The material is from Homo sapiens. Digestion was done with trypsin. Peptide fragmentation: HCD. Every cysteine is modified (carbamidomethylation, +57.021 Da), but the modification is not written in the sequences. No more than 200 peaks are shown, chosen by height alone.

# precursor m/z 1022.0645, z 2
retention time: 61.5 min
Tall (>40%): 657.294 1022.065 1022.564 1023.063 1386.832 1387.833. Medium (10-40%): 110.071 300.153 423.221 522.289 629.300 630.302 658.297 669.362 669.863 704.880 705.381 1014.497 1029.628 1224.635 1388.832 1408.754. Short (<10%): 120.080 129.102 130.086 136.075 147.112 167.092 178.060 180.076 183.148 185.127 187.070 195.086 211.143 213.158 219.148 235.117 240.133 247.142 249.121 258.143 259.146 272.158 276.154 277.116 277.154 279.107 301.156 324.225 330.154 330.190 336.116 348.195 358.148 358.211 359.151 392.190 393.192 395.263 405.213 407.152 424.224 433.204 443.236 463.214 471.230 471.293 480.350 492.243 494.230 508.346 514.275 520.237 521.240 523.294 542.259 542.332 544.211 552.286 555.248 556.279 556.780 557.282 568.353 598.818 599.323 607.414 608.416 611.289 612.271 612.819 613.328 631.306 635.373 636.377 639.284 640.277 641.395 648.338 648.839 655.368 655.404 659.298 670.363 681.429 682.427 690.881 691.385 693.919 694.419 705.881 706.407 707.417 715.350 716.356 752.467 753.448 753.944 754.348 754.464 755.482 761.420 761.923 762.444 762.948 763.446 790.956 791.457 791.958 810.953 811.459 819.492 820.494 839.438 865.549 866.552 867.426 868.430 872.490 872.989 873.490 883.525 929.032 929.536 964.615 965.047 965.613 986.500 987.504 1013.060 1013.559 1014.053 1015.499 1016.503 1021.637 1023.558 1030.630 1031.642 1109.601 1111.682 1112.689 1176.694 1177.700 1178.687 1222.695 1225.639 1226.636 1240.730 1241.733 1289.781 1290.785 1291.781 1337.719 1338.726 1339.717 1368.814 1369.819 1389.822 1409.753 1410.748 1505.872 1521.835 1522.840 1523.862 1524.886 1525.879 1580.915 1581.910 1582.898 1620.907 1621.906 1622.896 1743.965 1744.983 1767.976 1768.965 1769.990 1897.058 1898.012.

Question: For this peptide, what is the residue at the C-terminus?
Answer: Lysine (K)

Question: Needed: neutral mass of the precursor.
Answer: The value is 2042.114 Da, the product of (m/z − 1.00728) and 2.

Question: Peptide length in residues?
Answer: It contains 18 residues.

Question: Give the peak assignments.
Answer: 147.112 [y1], 276.154 [y2], 423.221 [y3], 522.289 [y4], 635.373 [y5], 706.407 [y6], 819.492 [y7], 1029.628 [y9], 1176.694 [y10], 1289.781 [y11], 1386.832 [y12], 693.919 [y12 2+], 762.444 [y13 2+], 1580.915 [y14], 790.956 [y14 2+], 1743.965 [y15], 872.490 [y15 2+], 929.032 [y16 2+], 187.070 [b2], 300.153 [b3], 463.214 [b4], 520.237 [b5], 657.294 [b6], 754.348 [b7], 867.426 [b8], 1014.497 [b9], 556.279 [b10 2+], 1224.635 [b11], 612.819 [b11 2+], 1337.719 [b12], 669.362 [b12 2+], 1408.754 [b13], 704.880 [b13 2+], 1521.835 [b14], 761.420 [b14 2+], 1620.907 [b15], 810.953 [b15 2+], 1767.976 [b16], 129.102 [y1-H2O], 130.086 [y1-NH3], 258.143 [y2-H2O], 405.213 [y3-H2O], 1368.814 [y12-H2O], 1505.872 [y13-H2O], 753.448 [y13-H2O 2+], 639.284 [b6-H2O], 272.158 [a3], 492.243 [a5], 629.300 [a6], 839.438 [a8], 986.500 [a9], 1013.060 [parent-H2O 2+], 1013.559 [parent-NH3 2+], 1022.065 [parent 2+], 167.092 [internal GH-CO], 183.148 [internal PL-CO], 185.127 [internal AI], 195.086 [internal GH], 211.143 [internal PL], 213.158 [internal LV], 219.148 [internal VF-CO], 235.117 [internal HP], 247.142 [internal VF], 249.121 [internal FE-CO], 277.116 [internal FE], 277.154 [internal IY], 324.225 [internal PLL], 358.148 [internal YGH], 358.211 [internal PLF], 395.263 [internal PLLA], 471.230 [internal IYGH], 471.293 [internal LFPL], 508.346 [internal PLLAL], 607.414 [internal PLLALV], 681.429 [internal PLFPLL], 110.071 [H immonium], 120.080 [F immonium], 136.075 [Y immonium], 259.146 [y2-H2O 13C], 301.156 [b3 13C], 359.151 [internal YGH 13C], 424.224 [y3 13C], 521.240 [b5 13C], 523.294 [y4 13C], 556.780 [b10 2+ 13C], 557.282 [b10 2+ 13C2], 608.416 [internal PLLALV 13C], 630.302 [a6 13C], 631.306 [a6 13C2], 636.377 [y5 13C], 658.297 [b6 13C], 659.298 [b6 13C2], 669.863 [b12 2+ 13C], 670.363 [b12 2+ 13C2], 682.427 [internal PLFPLL 13C], 694.419 [y12 2+ 13C], 705.381 [b13 2+ 13C], 705.881 [b13 2+ 13C2], 707.417 [y6 13C], 753.944 [y13-H2O 2+ 13C], 761.923 [b14 2+ 13C], 762.948 [y13 2+ 13C], 763.446 [y13 2+ 13C2], 791.457 [y14 2+ 13C], 791.958 [y14 2+ 13C2], 811.459 [b15 2+ 13C], 820.494 [y7 13C], 868.430 [b8 13C], 872.989 [y15 2+ 13C], 873.490 [y15 2+ 13C2], 929.536 [y16 2+ 13C], 987.504 [a9 13C], 1014.053 [parent-NH3 2+ 13C], 1015.499 [b9 13C], 1016.503 [b9 13C2], 1022.564 [parent 2+ 13C], 1023.063 [parent 2+ 13C2], 1023.558 [parent 2+ 13C3], 1030.630 [y9 13C], 1177.700 [y10 13C], 1225.639 [b11 13C], 1226.636 [b11 13C2], 1290.785 [y11 13C], 1291.781 [y11 13C2], 1338.726 [b12 13C], 1369.819 [y12-H2O 13C], 1387.833 [y12 13C], 1388.832 [y12 13C2], 1409.753 [b13 13C], 1410.748 [b13 13C2], 1522.840 [b14 13C], 1581.910 [y14 13C], 1621.906 [b15 13C], 1622.896 [b15 13C2], 1744.983 [y15 13C], 1768.965 [b16 13C]

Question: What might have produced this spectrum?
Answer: {"DAIYGHPLFPLLALVFEK": "99%"}